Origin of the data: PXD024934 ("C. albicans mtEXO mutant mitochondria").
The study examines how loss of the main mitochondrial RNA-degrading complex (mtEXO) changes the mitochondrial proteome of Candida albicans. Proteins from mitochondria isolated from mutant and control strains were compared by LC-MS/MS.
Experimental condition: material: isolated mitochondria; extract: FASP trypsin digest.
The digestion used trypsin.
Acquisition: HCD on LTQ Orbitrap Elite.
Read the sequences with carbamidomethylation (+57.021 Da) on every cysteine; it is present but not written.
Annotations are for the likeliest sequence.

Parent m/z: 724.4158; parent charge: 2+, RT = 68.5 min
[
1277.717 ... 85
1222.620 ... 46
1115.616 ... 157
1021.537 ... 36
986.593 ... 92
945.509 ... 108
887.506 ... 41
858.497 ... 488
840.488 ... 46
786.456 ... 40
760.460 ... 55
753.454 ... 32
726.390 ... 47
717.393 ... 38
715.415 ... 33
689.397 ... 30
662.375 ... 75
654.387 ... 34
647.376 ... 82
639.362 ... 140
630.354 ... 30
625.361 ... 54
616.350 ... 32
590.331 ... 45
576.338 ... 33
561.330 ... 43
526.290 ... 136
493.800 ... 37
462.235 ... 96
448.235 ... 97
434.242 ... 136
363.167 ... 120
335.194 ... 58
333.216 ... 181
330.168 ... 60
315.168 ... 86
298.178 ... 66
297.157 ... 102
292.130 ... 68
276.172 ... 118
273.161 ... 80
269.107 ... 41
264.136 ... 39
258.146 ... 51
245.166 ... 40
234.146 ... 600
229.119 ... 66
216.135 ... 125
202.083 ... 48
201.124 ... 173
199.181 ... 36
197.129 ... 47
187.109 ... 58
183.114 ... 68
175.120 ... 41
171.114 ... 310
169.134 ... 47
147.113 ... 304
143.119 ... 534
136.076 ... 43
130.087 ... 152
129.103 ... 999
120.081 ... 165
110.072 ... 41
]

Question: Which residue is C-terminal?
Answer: That is lysine (K).

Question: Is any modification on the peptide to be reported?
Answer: No reportable modification.

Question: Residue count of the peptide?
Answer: The peptide is 14 residues long.

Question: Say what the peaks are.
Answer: 120.081 [immonium F], 129.103 [y1-H2O], 130.087 [y1-NH3], 143.119 [a2], 147.113 [y1], 169.134 [PV-CO internal], 171.114 [b2], 183.114 [VT-H2O internal], 187.109 [VS internal], 197.129 [PV internal], 201.124 [VT internal], 216.135 [y2-H2O], 229.119 [ID internal], 234.146 [y2], 258.146 [b3], 276.172 [FK internal], 292.130 [SGF internal], 297.157 [b4-H2O], 298.178 [PVT internal], 315.168 [b4], 330.168 [TID internal], 333.216 [y3], 335.194 [b7-H2O²⁺], 434.242 [a5], 462.235 [b5], 493.800 [y9²⁺], 526.290 [PVTID internal], 561.330 [y5], 590.331 [b6], 625.361 [PVTIDV internal], 630.354 [y12-H2O²⁺], 639.362 [y12²⁺], 662.375 [y6], 715.415 [p-H2O²⁺], 786.456 [b8], 840.488 [y8-H2O], 858.497 [y8], 887.506 [b9], 986.593 [y9], 1115.616 [b11], 1277.717 [y12]

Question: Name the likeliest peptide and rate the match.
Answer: AVSGFKPVTIDVSK [almost certain]